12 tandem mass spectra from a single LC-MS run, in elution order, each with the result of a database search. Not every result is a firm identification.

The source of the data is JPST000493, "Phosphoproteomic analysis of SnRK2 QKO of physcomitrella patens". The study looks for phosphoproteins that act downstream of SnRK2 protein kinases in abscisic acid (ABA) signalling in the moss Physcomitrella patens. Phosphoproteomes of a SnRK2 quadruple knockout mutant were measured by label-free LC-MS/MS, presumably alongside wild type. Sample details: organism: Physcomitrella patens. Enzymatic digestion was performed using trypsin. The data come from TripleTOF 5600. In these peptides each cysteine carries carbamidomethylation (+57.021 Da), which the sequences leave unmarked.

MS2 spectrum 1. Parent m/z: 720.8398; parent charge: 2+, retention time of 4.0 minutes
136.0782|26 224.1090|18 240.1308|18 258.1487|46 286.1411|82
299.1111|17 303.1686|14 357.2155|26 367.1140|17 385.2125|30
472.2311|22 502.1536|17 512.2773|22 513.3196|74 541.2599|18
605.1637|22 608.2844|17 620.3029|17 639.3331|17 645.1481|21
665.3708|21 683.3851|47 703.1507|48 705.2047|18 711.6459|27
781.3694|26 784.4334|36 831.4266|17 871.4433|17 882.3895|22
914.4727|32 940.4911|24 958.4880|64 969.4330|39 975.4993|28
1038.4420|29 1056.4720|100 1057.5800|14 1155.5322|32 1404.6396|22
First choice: DGLVSSTTS[+79.9663]PLQR (80%) or DGLVSSTT[+79.9663]SPLQR (15%)
Fragment ions under the best match: 513.3196 = y4, 781.3694 = y6, 969.4330 = y8, 1056.4720 = y9, 1155.5322 = y10, 286.1411 = b3, 385.2125 = b4, 472.2311 = b5, 683.3851 = y6-98, 784.4334 = y7-98, 958.4880 = y9-98, 1038.4420 = y9-18, 1057.5800 = y10-98, 541.2599 = b6-18, 258.1487 = a3, 357.2155 = a4

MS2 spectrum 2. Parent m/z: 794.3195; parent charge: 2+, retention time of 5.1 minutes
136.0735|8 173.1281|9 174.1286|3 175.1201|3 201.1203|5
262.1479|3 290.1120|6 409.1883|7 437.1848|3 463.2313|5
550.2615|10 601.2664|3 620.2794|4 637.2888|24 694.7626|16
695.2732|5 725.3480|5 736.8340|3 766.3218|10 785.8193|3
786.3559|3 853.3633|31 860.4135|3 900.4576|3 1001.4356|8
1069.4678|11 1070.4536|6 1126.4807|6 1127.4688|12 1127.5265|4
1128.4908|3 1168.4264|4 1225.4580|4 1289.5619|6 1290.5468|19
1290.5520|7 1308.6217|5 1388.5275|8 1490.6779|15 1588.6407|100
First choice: SIYGS[+79.9663]FSESSGGSSR (98%)
Fragment ions: 175.1201 = y1, 262.1479 = y2, 463.2313 = y5, 550.2615 = y6, 637.2888 = y7, 766.3218 = y8, 853.3633 = y9, 201.1203 = b2, 1069.4678 = y11-98, 1126.4807 = y12-98, 1289.5619 = y13-98, 173.1281 = a2, 785.8193 = precursor-17^2, 136.0735 = Y immonium

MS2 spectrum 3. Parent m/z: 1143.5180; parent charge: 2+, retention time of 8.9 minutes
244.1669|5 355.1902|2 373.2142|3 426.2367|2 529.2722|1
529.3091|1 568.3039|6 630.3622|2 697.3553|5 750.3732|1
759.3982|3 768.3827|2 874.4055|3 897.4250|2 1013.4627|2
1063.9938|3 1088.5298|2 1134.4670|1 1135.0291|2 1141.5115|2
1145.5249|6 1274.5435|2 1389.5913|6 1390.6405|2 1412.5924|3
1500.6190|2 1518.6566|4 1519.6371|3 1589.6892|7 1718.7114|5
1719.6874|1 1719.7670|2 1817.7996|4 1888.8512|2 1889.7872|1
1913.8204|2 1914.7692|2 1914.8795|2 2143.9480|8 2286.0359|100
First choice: AAPSAAVEAEDEGDVDETGVEPK (99%)
Fragment ions: 244.1669 = y2, 373.2142 = y3, 759.3982 = y7, 874.4055 = y8, 1088.5298 = y10, 1145.5249 = y11, 1389.5913 = y13, 1518.6566 = y14, 1589.6892 = y15, 1718.7114 = y16, 1817.7996 = y17, 1888.8512 = y18, 2143.9480 = y21, 568.3039 = b7, 697.3553 = b8, 768.3827 = b9, 897.4250 = b10, 1141.5115 = b12, 1412.5924 = b15, 1913.8204 = b20, 1500.6190 = y14-18, 750.3732 = b9-18, 2286.0359 = precursor, 426.2367 = int PSAAV

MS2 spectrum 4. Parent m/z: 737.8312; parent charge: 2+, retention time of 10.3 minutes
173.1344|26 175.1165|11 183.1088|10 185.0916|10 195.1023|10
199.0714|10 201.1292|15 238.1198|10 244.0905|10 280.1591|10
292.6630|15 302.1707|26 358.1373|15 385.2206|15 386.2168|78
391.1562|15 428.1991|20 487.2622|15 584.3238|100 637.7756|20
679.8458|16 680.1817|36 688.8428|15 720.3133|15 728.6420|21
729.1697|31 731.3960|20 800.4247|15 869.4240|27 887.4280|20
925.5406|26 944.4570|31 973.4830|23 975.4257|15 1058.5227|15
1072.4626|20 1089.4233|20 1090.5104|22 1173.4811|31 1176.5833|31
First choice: SLTTSS[+79.9663]SFPTPGGR (60%) or SLTTSSS[+79.9663]FPTPGGR (30%) or SLTTS[+79.9663]SSFPTPGGR (10%)
Fragment ions under the best match: 175.1165 = y1, 386.2168 = y4, 487.2622 = y5, 584.3238 = y6, 731.3960 = y7, 1072.4626 = y10, 1173.4811 = y11, 637.7756 = y12^2, 302.1707 = b3, 887.4280 = y9-98, 1176.5833 = y12-98, 688.8428 = precursor-98^2

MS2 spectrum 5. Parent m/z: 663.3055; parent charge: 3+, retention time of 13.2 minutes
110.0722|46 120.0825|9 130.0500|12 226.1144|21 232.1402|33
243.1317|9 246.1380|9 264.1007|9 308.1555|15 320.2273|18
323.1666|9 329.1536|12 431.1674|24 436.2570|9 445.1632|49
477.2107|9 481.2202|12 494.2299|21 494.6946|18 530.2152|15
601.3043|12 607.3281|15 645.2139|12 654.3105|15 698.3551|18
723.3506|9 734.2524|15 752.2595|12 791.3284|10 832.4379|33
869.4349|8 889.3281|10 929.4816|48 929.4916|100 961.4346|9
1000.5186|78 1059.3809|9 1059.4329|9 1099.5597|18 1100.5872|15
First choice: T[+79.9663]HSTSSAHVAPPQIFDGR (45%) or THS[+79.9663]TSSAHVAPPQIFDGR (20%) or THSTS[+79.9663]SAHVAPPQIFDGR (10%) or THST[+79.9663]SSAHVAPPQIFDGR (10%) or anything else (15%)
Fragment ions under the best match: 232.1402 = y2, 494.2299 = y4, 607.3281 = y5, 832.4379 = y7, 929.4816 = y8, 1000.5186 = y9, 752.2595 = b7, 889.3281 = b8, 445.1632 = b8^2, 494.6946 = b9^2, 1059.4329 = b10, 530.2152 = b10^2, 329.1536 = y3-18, 477.2107 = y4-17, 734.2524 = b7-18, 791.3284 = b8-98, 961.4346 = b10-98, 481.2202 = b10-98^2, 436.2570 = int PPQI, 110.0722 = H immonium, 120.0825 = F immonium

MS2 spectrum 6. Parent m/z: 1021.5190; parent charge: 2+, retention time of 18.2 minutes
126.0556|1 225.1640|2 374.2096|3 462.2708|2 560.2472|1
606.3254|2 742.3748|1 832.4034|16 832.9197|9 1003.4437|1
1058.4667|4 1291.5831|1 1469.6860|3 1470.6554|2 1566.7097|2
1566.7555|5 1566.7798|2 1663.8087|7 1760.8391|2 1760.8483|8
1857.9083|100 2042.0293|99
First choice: LAPPPPPSGGLPGTENADQAR (90%)
Fragment ions: 374.2096 = y3, 1058.4667 = y10, 1469.6860 = y15, 1566.7555 = y16, 1663.8087 = y17, 832.4034 = y17^2, 1760.8483 = y18, 1857.9083 = y19, 2042.0293 = precursor

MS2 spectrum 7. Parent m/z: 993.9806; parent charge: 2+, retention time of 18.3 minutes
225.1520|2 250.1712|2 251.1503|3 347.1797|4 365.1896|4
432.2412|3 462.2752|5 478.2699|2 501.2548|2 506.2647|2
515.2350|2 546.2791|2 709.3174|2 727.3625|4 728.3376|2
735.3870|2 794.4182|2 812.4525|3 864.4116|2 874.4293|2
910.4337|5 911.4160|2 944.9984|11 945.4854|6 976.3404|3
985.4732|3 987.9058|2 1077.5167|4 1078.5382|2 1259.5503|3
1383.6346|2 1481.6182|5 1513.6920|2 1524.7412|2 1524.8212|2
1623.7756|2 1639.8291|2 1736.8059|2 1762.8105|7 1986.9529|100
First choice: HLNPSSVENVPTLS[+79.9663]PTSK (80%) or HLNPSSVENVPT[+79.9663]LSPTSK (5%) or anything else (15%)
Fragment ions under the best match: 432.2412 = y4, 910.4337 = y8, 1736.8059 = y16, 251.1503 = b2, 365.1896 = b3, 735.3870 = b7, 864.4116 = b8, 1077.5167 = b10, 501.2548 = y5-98, 812.4525 = y8-98, 347.1797 = b3-18, 944.9984 = precursor-98^2, 985.4732 = precursor-17^2, 1986.9529 = precursor

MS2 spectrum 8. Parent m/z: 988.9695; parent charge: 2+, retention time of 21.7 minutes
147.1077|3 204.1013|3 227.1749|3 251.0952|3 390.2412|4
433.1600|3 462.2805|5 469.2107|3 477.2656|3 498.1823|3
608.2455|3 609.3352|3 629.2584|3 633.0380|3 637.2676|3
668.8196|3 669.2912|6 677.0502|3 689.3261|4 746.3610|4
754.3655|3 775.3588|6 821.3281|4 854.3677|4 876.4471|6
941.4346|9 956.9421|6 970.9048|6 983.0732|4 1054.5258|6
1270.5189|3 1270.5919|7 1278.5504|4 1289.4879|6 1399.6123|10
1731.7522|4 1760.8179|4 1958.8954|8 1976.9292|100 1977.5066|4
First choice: IIYSTETDISTQDYEAK (90%)
Fragment ions: 941.4346 = y8, 1054.5258 = y9, 1270.5919 = y11, 1399.6123 = y12, 227.1749 = b2, 390.2412 = b3, 477.2656 = b4, 608.2455 = y5-17

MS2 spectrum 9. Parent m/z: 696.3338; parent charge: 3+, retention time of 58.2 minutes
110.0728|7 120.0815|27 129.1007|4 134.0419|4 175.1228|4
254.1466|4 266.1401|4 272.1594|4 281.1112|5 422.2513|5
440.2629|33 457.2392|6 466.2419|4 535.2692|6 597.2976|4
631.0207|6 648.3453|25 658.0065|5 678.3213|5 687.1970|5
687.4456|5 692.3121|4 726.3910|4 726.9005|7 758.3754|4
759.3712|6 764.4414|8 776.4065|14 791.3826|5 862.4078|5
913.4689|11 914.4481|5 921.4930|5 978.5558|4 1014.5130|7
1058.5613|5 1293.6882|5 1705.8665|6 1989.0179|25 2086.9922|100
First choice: RLST[+79.9663]PGVALTHQLS[+79.9663]FGSR (75%) or RLS[+79.9663]TPGVALTHQLS[+79.9663]FGSR (20%)
Fragment ions under the best match: 466.2419 = y4, 692.3121 = b6, 791.3826 = b7, 862.4078 = b8, 535.2692 = y5-98, 648.3453 = y6-98, 776.4065 = y7-98, 913.4689 = y8-98, 457.2392 = y8-98^2, 1014.5130 = y9-98, 726.3910 = y14-98^2, 440.2629 = b4-98, 764.4414 = b8-98, 978.5558 = b10-98, 2086.9922 = precursor, 110.0728 = H immonium, 120.0815 = F immonium

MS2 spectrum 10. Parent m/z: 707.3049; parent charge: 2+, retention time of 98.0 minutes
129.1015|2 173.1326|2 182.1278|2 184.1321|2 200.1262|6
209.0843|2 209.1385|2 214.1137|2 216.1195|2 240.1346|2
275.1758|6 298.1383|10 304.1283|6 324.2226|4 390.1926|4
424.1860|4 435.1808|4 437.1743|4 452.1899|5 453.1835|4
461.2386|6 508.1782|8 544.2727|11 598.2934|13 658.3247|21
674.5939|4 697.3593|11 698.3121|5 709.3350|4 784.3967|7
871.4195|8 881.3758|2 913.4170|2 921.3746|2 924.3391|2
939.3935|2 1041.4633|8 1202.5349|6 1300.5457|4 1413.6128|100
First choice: LDS[+79.9663]FSSVHADGAK (98%)
Fragment ions: 275.1758 = y3, 390.1926 = y4, 461.2386 = y5, 598.2934 = y6, 697.3593 = y7, 784.3967 = y8, 871.4195 = y9, 1300.5457 = y12, 129.1015 = y1-18, 544.2727 = y11-98^2, 1202.5349 = y12-98, 298.1383 = b3-98, 1041.4633 = b10-98, 658.3247 = precursor-98^2, 698.3121 = precursor-18^2, 1413.6128 = precursor

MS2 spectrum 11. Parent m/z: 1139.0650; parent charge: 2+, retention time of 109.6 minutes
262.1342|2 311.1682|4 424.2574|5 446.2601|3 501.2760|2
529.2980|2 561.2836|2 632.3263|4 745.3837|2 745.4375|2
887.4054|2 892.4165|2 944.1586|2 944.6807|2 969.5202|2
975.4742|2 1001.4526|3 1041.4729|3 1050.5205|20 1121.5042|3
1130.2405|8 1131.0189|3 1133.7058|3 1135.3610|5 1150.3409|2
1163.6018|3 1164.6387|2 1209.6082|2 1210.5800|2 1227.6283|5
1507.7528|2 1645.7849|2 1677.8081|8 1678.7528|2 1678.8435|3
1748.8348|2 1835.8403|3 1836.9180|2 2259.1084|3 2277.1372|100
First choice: AVASISAGNDDLIGTM[+15.9949]IADAIDK (90%)
Fragment ions: 446.2601 = y4, 561.2836 = y5, 632.3263 = y6, 1050.5205 = y10, 1163.6018 = y11, 1677.8081 = y16, 1748.8348 = y17, 1835.8403 = y18, 529.2980 = b6, 1001.4526 = b11, 1227.6283 = b13, 1645.7849 = b17, 975.4742 = y9-18, 311.1682 = b4-18, 424.2574 = b5-18, 1209.6082 = b13-18, 1210.5800 = b13-17, 2277.1372 = precursor

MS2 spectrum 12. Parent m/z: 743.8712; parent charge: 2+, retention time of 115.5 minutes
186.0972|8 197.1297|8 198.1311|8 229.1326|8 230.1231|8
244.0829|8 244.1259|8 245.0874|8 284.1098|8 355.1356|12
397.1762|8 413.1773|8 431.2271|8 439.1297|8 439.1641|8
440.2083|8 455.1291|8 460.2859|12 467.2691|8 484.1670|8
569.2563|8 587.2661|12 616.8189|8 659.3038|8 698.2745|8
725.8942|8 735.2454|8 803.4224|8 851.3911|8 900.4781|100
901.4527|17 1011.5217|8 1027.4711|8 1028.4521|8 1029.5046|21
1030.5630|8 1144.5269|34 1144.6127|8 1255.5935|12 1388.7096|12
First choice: ITQDEPEDVTLAR (90%)
Fragment ions: 460.2859 = y4, 803.4224 = y7, 900.4781 = y8, 1029.5046 = y9, 1144.5269 = y10, 587.2661 = b5, 1027.4711 = b9, 229.1326 = y2-17, 1011.5217 = y9-18, 1255.5935 = y11-17, 197.1297 = b2-18, 440.2083 = b4-18, 569.2563 = b5-18